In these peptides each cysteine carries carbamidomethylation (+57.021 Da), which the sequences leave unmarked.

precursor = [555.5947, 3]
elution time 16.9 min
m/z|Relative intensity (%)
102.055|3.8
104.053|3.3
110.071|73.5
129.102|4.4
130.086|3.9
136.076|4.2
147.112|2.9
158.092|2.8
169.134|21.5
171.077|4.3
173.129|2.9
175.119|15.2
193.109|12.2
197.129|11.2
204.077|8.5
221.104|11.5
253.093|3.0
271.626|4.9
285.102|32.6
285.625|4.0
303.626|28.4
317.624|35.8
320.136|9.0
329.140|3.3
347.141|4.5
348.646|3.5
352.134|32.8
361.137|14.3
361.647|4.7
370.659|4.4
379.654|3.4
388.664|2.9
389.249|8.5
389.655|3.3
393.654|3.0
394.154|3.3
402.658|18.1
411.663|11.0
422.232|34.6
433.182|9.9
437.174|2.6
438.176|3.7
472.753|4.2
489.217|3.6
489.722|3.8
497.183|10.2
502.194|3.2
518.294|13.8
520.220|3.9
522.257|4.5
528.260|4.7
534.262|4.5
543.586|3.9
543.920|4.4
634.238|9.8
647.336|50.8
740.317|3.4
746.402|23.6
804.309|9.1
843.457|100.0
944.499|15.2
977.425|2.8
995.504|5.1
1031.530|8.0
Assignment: HM[+15.9949]PDHSTPVEETLR, confident
Modified residues: oxidation on M2 | Formula: C69H109N21O25S | Precursor mass error: -0.1 ppm | Cleavages seen: 10 of 13 | Protein match: Aldo-keto reductase family 7 member A3 (AKR7A3, O95154) | Position in protein: 113-126 | Measured neutral mass: 1663.762 Da
Matched peaks: imm(E) at 102.055 | imm(M) at 104.053 | imm(H) at 110.071 | y1-NH3 at 158.092 | int PV-CO at 169.134 | y1 at 175.119 | int PV at 197.129 | b2-CH4SO at 221.104 | int DH at 253.093 | b2 at 285.102 | b5^2 at 317.624 | b6-H2O^2 at 352.134 | b6^2 at 361.137 | y3 at 389.249 | b7-H2O^2 at 402.658 | b7^2 at 411.663 | y7^2 at 422.232 | b4-CH4SO at 433.182 | y8^2 at 472.753 | b4 at 497.183 | y4 at 518.294 | prec-CH4SO^3 at 534.262 | b5 at 634.238 | y5 at 647.336 | y6 at 746.402 | b7-H2O at 804.309 | y7 at 843.457 | y8 at 944.499 | y9 at 1031.530

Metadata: The sample is from Homo sapiens. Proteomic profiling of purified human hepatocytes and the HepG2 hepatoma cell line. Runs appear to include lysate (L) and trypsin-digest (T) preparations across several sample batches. Experimental condition: method: Q Exactive, LC-MS/MS. The fragmentation method was HCD.